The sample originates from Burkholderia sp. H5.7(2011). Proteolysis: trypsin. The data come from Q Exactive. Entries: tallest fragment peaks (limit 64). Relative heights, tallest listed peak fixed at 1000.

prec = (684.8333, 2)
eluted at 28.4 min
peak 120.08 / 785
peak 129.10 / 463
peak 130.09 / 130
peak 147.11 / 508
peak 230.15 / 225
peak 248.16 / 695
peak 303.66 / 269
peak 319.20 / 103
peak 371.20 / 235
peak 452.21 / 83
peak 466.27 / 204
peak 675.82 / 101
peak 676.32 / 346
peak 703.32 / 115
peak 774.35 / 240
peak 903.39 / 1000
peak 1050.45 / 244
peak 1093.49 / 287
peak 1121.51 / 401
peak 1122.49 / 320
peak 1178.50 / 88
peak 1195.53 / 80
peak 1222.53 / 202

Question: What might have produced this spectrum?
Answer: RVDTC[Carbamidomethyl]AAEFATK, probability 0.99

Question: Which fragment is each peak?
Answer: immonium F = 120.08, y1-18 = 129.10, y1-17 = 130.09, y1 = 147.11, y2-18 = 230.15, y2 = 248.16, y3 = 319.20, b3 = 371.20, b8^2+ = 452.21, y4 = 466.27, parent-18^2+ = 675.82, parent-17^2+ = 676.32, b6 = 703.32, b7 = 774.35, b8 = 903.39, b9 = 1050.45, b10 = 1121.51, y11-17 = 1195.53, b11 = 1222.53

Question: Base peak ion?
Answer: What appears at m/z 903.39 is b8, namely the first 8 residues (RVDTCAAE), charge 1+.